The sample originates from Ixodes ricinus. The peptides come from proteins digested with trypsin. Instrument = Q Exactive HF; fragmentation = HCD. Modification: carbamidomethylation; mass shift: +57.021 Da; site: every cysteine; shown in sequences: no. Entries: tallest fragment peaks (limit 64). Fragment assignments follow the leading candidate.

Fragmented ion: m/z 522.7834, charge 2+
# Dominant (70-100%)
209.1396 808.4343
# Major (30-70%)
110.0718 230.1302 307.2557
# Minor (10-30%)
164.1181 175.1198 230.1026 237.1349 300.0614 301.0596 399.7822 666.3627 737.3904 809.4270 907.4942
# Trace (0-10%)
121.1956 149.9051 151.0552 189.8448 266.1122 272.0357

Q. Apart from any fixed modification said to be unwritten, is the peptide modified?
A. No modifications to list.

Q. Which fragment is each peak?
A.
ion	m/z
H immonium	110.0718
y_1	175.1198
a_2	209.1396
b_2	237.1349
y_5	666.3627
y_6	737.3904
y_7	808.4343
y_8	907.4942

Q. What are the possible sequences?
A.
- HVAAYISQR (99%)

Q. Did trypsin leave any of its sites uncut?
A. No missed cleavages.

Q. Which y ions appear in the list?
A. y1, y5, y6, y7 and y8.

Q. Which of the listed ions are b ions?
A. b2.